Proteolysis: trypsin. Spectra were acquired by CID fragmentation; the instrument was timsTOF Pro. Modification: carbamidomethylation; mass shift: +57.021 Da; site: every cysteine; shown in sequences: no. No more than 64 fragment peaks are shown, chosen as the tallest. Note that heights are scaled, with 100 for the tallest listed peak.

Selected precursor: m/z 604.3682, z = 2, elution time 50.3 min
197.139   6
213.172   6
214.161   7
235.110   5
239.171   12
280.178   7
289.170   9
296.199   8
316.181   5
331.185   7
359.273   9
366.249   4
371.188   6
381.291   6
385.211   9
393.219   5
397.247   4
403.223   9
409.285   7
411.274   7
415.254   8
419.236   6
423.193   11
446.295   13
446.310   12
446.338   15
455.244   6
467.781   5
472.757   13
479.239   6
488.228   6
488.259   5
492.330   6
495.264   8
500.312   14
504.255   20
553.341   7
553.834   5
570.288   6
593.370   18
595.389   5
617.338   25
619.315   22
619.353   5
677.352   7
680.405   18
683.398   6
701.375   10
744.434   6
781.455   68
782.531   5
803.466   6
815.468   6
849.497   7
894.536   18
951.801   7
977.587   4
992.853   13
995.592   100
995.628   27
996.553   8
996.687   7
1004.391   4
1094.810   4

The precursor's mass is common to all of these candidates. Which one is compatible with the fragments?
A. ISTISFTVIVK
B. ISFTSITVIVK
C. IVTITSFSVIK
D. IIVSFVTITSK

The answer is C.

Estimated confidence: 0.99
Assignments: 296.199 = b3-H2O; 359.273 = y3; 403.223 = internal TITS; 409.285 = b4-H2O; 423.193 = internal TSFS; 446.295 = y4; 593.370 = y5; 680.405 = y6; 744.434 = b7-H2O; 781.455 = y7; 894.536 = y8; 977.587 = y9-H2O; 995.592 = y9